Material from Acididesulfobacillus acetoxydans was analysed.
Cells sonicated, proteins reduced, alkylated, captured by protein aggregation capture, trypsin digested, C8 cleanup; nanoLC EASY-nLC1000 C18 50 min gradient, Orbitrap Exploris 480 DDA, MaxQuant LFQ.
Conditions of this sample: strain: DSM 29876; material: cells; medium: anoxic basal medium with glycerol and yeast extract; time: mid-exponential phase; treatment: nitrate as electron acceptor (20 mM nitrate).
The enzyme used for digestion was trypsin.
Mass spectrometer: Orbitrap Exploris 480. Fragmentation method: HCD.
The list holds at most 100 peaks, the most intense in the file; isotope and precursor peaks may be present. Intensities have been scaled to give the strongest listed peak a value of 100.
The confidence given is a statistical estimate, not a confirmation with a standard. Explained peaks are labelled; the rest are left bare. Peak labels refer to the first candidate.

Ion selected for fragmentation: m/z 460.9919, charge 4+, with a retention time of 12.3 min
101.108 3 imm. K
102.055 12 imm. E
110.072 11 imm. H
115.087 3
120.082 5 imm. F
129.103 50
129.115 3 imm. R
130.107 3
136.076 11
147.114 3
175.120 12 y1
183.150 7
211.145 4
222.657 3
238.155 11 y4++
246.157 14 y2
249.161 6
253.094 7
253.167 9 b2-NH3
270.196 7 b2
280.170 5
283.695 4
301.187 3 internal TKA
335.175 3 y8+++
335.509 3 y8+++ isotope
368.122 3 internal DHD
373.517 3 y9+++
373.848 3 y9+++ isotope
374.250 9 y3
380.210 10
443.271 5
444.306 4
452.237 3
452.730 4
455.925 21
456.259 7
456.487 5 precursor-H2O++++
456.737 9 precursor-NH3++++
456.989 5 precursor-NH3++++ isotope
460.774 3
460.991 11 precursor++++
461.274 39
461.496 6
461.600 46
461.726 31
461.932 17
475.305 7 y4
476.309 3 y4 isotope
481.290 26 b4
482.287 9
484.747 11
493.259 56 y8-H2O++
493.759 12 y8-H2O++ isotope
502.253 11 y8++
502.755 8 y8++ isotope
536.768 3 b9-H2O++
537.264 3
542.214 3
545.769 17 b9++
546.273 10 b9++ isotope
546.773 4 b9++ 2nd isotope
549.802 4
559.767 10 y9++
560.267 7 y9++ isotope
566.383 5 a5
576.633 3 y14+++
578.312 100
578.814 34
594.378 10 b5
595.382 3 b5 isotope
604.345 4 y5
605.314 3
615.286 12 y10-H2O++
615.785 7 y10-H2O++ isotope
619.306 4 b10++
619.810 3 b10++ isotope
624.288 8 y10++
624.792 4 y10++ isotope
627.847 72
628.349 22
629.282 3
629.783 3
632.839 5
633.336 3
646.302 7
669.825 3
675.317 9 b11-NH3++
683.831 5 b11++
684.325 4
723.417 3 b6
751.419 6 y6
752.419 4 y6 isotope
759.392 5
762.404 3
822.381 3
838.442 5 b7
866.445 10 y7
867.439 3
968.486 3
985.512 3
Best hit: LRPNIEDHDFETKAR, probability 0.99
Modifications: none
Molecular formula: C79H125N25O26
Theoretical neutral mass: 1839.9228 Da
Precursor mass error: +8.5 ppm
Explained intensity: 41%
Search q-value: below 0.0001
Protein's organism: Acididesulfobacillus acetoxydans
Neutral mass: 1839.938 Da
Order not fixed by the main ion series: P3-N4